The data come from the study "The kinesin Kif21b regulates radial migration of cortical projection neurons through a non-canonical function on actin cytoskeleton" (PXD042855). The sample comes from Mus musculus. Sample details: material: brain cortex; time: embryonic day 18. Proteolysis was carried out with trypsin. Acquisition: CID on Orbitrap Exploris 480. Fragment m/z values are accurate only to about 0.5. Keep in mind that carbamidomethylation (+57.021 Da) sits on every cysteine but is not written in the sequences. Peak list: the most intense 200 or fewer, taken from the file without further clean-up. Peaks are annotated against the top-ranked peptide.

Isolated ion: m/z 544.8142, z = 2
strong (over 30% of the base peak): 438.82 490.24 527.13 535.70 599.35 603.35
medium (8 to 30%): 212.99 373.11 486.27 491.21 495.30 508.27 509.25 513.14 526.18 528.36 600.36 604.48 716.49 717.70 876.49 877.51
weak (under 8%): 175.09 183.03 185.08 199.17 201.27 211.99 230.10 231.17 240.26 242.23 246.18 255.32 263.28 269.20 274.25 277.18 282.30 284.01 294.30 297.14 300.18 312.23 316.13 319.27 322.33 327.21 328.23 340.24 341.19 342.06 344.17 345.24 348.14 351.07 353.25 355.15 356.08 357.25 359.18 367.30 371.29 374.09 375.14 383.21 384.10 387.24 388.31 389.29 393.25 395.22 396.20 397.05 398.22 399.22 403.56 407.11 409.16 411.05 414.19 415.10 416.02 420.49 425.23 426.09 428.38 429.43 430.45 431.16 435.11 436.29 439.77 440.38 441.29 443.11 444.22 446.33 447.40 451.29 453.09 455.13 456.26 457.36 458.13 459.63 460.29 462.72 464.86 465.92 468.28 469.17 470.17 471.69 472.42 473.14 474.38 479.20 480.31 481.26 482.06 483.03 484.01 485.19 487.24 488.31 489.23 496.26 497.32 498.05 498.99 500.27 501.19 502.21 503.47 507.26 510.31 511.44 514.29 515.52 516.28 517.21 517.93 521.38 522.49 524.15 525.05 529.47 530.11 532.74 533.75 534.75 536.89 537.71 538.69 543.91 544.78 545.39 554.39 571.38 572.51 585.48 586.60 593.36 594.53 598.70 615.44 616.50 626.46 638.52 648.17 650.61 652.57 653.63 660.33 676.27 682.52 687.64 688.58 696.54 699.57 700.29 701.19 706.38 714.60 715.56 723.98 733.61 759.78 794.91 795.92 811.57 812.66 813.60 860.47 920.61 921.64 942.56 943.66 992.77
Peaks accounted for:
| m/z | ion |
|---|---|
| 490.24 | y4 |
| 603.35 | y5 |
| 716.49 | y6 |
| 876.49 | y7 |
| 438.82 | y7++ |
| 495.30 | y8++ |
| 212.99 | b2 |
| 373.11 | b3 |
| 486.27 | b4 |
| 599.35 | b5 |
| 942.56 | b8 |
| 355.15 | b3-H2O |
| 468.28 | b4-H2O |
| 185.08 | a2 |
| 345.24 | a3 |
| 571.38 | a5 |
| 535.70 | parent-H2O++ |
| 374.09 | b3 13C |
| 487.24 | b4 13C |
| 491.21 | y4 13C |
| 600.36 | b5 13C |
| 604.48 | y5 13C |
| 877.51 | y7 13C |
| 943.66 | b8 13C |
Candidate sequences: {"VLCILPVM[Oxidation]K": 0.99}
Elemental formula: C49H89N11O12S2; Theoretical neutral mass: 1087.6134 Da; Error: +0.4 ppm; Share of listed intensity explained: 56%